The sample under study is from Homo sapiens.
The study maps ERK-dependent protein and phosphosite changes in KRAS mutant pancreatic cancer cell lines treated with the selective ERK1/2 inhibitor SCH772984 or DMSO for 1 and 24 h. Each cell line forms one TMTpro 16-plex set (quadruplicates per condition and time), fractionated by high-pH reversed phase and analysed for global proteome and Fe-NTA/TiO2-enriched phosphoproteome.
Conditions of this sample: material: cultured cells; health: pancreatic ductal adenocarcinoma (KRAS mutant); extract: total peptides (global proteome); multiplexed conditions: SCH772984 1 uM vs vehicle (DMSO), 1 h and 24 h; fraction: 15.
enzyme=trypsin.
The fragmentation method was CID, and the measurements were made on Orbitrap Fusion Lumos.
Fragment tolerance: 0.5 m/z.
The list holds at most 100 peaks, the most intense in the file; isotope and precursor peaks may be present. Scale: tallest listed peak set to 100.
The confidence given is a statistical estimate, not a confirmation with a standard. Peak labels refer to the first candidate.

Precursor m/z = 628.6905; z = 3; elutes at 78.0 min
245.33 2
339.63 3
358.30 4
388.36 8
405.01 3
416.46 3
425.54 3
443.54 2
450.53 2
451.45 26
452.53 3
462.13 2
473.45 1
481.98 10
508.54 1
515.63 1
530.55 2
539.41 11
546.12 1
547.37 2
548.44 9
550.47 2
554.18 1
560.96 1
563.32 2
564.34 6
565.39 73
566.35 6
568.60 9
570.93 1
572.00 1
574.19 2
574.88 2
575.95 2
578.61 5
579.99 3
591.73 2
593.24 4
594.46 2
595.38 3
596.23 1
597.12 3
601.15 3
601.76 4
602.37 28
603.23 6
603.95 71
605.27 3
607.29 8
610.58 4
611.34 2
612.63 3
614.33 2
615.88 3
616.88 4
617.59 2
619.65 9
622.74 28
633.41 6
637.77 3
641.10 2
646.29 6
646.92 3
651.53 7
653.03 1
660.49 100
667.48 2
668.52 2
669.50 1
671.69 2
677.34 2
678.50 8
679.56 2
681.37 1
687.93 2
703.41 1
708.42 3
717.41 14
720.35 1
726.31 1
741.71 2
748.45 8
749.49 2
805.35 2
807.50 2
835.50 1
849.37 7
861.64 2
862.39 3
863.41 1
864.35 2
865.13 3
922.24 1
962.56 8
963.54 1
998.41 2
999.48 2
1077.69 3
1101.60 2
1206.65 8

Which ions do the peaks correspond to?
451.45 y1, 452.53 y1 iso1, 481.98 b6(2+), 539.41 b7(2+), 548.44 y2-NH3, 565.39 y2, 566.35 y2 iso1, 603.95 b8(2+), 622.74 p-H2O(3+), 633.41 b3, 660.49 b9(2+) or y3-H2O, 678.50 y3, 679.56 y3 iso1, 708.42 b10-H2O(2+), 717.41 b10(2+), 962.56 b6, 963.54 b6 iso1, 1077.69 b7, 1206.65 b8

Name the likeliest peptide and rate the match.
  [+304.2071]-SLQSELDEINK[+304.2071] [99%]

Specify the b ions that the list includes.
b3, b6, b7, b8 and b10.

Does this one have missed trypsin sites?
No missed cleavages.